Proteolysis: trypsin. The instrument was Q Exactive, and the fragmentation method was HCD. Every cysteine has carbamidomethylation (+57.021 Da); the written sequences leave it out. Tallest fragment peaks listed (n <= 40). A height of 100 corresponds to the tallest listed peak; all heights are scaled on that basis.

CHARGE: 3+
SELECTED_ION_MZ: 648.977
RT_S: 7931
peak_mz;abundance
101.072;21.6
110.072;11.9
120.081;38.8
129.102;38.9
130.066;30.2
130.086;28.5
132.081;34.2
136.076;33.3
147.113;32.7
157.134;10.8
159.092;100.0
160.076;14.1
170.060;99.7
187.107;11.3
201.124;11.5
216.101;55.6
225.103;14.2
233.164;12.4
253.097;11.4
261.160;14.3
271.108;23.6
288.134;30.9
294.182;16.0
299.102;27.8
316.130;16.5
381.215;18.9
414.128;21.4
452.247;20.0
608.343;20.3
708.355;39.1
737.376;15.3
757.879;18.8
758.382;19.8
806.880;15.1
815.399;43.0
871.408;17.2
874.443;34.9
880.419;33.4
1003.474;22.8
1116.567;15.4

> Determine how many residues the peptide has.
17 residues.

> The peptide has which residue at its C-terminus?
Lysine, symbol K.

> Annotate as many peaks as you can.
ion	m/z
imm. Q	101.072
imm. H	110.072
imm. F	120.081
y1-18	129.102
y1-17	130.086
y1	147.113
imm. W	159.092
a2	288.134
y2	294.182
b2	316.130
y3	381.215
y4	452.247
y6	608.343
y13(2+)	708.355
y7	737.376
y14(2+)	757.879
y14(2+) 13C	758.382
y15-17(2+)	806.880
y15(2+)	815.399
y16-17(2+)	871.408
y8	874.443
y9	1003.474
y10	1116.567

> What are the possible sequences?
WEDVGNQLEHEGVASFK
Conf.: near certain, 99%
Competing matches: none

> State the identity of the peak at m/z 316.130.
m/z 316.130 corresponds to b2, i.e. the first 2 residues (WE), charge 1+.

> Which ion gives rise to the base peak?
The ion at m/z 159.092 is imm. W, corresponding to the immonium ion of tryptophan.

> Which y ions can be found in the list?
y1, y2, y3, y4, y6, y7, y8, y9, y10, y13, y14 and y15.

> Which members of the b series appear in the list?
b2.